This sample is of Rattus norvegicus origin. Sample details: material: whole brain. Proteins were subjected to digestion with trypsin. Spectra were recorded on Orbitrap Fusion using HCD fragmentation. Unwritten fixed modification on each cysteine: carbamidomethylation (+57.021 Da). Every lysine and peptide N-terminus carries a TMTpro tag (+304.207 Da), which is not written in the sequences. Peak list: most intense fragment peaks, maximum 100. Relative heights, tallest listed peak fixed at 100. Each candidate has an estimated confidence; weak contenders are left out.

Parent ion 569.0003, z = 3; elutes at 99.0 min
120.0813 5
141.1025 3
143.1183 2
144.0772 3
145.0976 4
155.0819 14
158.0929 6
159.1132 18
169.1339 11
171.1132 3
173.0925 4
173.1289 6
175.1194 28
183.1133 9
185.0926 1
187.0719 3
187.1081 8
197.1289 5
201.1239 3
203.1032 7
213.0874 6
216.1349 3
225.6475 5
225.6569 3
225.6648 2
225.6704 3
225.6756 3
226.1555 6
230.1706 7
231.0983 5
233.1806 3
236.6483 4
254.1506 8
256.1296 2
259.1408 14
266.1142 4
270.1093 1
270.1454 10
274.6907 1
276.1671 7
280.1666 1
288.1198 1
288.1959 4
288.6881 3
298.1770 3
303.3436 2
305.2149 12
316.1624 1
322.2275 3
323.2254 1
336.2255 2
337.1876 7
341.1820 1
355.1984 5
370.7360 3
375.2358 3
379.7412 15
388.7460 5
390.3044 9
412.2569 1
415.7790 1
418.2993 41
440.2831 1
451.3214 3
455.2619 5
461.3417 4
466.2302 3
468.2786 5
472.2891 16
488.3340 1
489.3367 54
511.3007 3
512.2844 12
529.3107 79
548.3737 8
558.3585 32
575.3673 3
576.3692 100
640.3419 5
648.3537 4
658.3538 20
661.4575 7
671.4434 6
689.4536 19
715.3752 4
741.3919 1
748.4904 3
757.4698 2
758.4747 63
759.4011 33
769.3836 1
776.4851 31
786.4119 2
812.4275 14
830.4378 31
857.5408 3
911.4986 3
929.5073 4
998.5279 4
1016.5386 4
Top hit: LASISVATEGPVTR
Probability correct: 0.99
Modifications: only the fixed ones
Chemical formula: C68[13C]7H130N18[15N]2O24
Precursor error: +2.8 ppm
Explained intensity: 85%
Protein match: Cortactin-binding protein 2 (Cttnbp2, Q2IBD4)
Position in protein: 289-302
Observed mass: 1703.979 Da
Annotated peaks: 175.12 -> y1, 276.17 -> y2, 375.24 -> y3, 472.29 -> y4, 236.65 -> y4²⁺, 529.31 -> y5, 658.35 -> y6, 759.40 -> y7, 830.44 -> y8, 929.51 -> y9, 1016.54 -> y10, 418.30 -> b1, 489.34 -> b2, 576.37 -> b3, 689.45 -> b4, 776.49 -> b5, 158.09 -> y1-NH3, 259.14 -> y2-NH3, 455.26 -> y4-NH3, 511.30 -> y5-H2O, 512.28 -> y5-NH3, 640.34 -> y6-H2O, 741.39 -> y7-H2O, 812.43 -> y8-H2O, 911.50 -> y9-H2O, 998.53 -> y10-H2O, 558.36 -> b3-H2O, 671.44 -> b4-H2O, 758.47 -> b5-H2O, 857.54 -> b6-H2O, 390.30 -> a1, 461.34 -> a2, 548.37 -> a3, 661.46 -> a4, 748.49 -> a5, 143.12 -> int VA-CO, 145.10 -> int AT-CO, 155.08 -> int GP, 159.11 -> int SV-CO, 169.13 -> int PV-CO, 171.11 -> int VA, 173.09 -> int AT, 173.13 -> int SI-CO, 183.11 -> int SI-H2O, 187.07 -> int EG, 187.11 -> int SV, 197.13 -> int PV, 201.12 -> int SI, 203.10 -> int TE-CO, 213.09 -> int TE-H2O, 231.10 -> int TE, 254.15 -> int GPV, 270.11 -> int TEG-H2O, 280.17 -> int PVT-H2O, 288.12 -> int TEG, 298.18 -> int PVT, 355.20 -> int GPVT, 305.21 -> intact tag